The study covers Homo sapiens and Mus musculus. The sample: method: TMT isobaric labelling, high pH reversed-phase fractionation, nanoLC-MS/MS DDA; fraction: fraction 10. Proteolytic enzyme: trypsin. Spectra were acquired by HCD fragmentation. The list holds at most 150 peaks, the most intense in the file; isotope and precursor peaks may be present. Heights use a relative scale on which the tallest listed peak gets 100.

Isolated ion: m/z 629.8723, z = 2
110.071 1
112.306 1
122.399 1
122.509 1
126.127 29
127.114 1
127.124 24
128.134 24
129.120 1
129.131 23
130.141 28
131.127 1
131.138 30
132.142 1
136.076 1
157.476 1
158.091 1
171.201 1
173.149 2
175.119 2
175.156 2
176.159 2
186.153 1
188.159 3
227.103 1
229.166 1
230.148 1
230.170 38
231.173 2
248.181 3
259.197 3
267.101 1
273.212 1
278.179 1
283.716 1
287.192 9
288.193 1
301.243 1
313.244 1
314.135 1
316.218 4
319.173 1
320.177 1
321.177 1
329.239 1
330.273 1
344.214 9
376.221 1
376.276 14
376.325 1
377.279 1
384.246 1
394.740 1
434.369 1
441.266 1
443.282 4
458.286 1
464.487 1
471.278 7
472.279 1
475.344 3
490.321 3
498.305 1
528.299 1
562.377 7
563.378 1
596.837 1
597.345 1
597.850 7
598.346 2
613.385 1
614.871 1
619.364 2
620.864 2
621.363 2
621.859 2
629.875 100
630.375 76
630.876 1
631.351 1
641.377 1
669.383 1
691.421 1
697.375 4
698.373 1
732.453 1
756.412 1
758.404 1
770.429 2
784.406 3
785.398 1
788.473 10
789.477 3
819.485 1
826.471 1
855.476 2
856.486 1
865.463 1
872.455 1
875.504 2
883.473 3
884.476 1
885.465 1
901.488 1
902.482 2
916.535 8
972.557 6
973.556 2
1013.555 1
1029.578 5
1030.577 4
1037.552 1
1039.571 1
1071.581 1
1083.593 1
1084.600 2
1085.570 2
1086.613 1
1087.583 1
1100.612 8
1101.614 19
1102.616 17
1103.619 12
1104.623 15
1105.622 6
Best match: [TMT6plex]-GPSPESVK[TMT6plex]
Conf.: 0.99
Modified residues: a TMT 6/10/11-plex tag on the N-terminus and a TMT 6/10/11-plex tag on K8 | Elemental formula: C50[13C]8H97N11[15N]2O17 | Calculated mass: 1257.7334 Da | Matched intensity: 72% | Cleavages seen: 7 of 7 | Protein's organism: Mus musculus | Measured neutral mass: 1257.730 Da
Ion assignments:
reporter ion: 126.13
reporter ion: 127.12
reporter ion: 128.13
reporter ion: 129.13
reporter ion: 130.14
reporter ion: 131.14
reporter ion iso1: 132.14
tag ion: 230.17
tag ion iso1: 231.17
a1: 259.20
b1: 287.19
b1 iso1: 288.19
int(SPE): 314.14
y1: 376.28
y1 iso1: 377.28
b2: 384.25
y5^2+: 394.74
a3: 443.28
b3: 471.28
b3 iso1: 472.28
y2: 475.34
y3: 562.38
y3 iso1: 563.38
prec-H2O^2+: 620.86
prec-H2O^2+ iso1: 621.36
prec-H2O^2+ iso2: 621.86
prec^2+: 629.88
prec^2+ iso1: 630.38
prec^2+ iso2: 630.88
y4: 691.42
b5: 697.38
b5 iso1: 698.37
a6: 756.41
b6: 784.41
y5: 788.47
y5 iso1: 789.48
a7: 855.48
a7 iso1: 856.49
b7-H2O: 865.46
y6: 875.50
b7: 883.47
b7 iso1: 884.48
y7: 972.56
y7 iso1: 973.56